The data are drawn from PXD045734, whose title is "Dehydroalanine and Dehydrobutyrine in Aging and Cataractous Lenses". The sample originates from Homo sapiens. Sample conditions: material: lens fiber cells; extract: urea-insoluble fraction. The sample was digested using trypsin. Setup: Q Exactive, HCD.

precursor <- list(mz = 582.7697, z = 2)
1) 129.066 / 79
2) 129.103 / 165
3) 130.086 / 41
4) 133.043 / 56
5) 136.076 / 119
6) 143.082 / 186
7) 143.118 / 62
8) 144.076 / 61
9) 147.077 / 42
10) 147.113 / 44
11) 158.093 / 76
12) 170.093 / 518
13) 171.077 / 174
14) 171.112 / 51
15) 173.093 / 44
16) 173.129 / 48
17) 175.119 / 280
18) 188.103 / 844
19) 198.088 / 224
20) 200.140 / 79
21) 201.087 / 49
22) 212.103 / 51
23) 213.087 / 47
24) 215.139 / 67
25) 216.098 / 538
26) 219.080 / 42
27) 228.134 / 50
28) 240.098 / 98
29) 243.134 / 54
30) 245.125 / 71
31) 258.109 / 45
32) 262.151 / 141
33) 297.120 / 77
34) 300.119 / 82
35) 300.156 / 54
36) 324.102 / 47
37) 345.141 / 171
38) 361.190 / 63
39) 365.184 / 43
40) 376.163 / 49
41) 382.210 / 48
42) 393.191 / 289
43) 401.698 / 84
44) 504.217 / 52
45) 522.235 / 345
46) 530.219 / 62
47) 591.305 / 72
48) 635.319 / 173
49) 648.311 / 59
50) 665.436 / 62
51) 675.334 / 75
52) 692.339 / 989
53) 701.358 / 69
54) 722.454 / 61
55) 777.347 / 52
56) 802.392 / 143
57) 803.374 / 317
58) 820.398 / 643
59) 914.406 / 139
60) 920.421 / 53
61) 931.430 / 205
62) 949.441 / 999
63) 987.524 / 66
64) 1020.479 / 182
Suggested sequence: [Carbamidomethyl]-SAEQGLEMSR
P(correct): 90%
Lower-ranked matches: nothing close
Calculated monoisotopic mass: 1163.5241 Da
Intensity explained: 72%
Cleavages seen: 9 of 9
Source protein: Lactase-like protein (LCTL, Q6UWM7)
Location: 311-320
Measured neutral mass: 1163.525 Da
Fragment ions:
1) 129.066 / 79 unknown
2) 129.103 / 165 unknown
3) 130.086 / 41 unknown
4) 133.043 / 56 unknown
5) 136.076 / 119 unknown
6) 143.082 / 186 unknown
7) 143.118 / 62 internal GL-CO
8) 144.076 / 61 unknown
9) 147.077 / 42 unknown
10) 147.113 / 44 unknown
11) 158.093 / 76 y(1)-NH3
12) 170.093 / 518 unknown
13) 171.077 / 174 unknown
14) 171.112 / 51 internal GL
15) 173.093 / 44 internal AE-CO
16) 173.129 / 48 unknown
17) 175.119 / 280 y(1)
18) 188.103 / 844 a(2)
19) 198.088 / 224 b(2)-H2O
20) 200.140 / 79 unknown
21) 201.087 / 49 internal AE
22) 212.103 / 51 unknown
23) 213.087 / 47 unknown
24) 215.139 / 67 internal LE-CO
25) 216.098 / 538 b(2)
26) 219.080 / 42 internal MS
27) 228.134 / 50 unknown
28) 240.098 / 98 internal EQ-H2O
29) 243.134 / 54 internal LE
30) 245.125 / 71 y(2)-NH3
31) 258.109 / 45 internal EQ
32) 262.151 / 141 y(2)
33) 297.120 / 77 unknown
34) 300.119 / 82 unknown
35) 300.156 / 54 internal GLE
36) 324.102 / 47 unknown
37) 345.141 / 171 b(3)
38) 361.190 / 63 unknown
39) 365.184 / 43 unknown
40) 376.163 / 49 y(3)-NH3
41) 382.210 / 48 unknown
42) 393.191 / 289 y(3)
43) 401.698 / 84 y(7)-H2O^2
44) 504.217 / 52 unknown
45) 522.235 / 345 y(4)
46) 530.219 / 62 b(5)
47) 591.305 / 72 unknown
48) 635.319 / 173 y(5)
49) 648.311 / 59 unknown
50) 665.436 / 62 unknown
51) 675.334 / 75 unknown
52) 692.339 / 989 y(6)
53) 701.358 / 69 unknown
54) 722.454 / 61 unknown
55) 777.347 / 52 unknown
56) 802.392 / 143 y(7)-H2O
57) 803.374 / 317 y(7)-NH3
58) 820.398 / 643 y(7)
59) 914.406 / 139 unknown
60) 920.421 / 53 unknown
61) 931.430 / 205 y(8)-H2O
62) 949.441 / 999 y(8)
63) 987.524 / 66 unknown
64) 1020.479 / 182 y(9)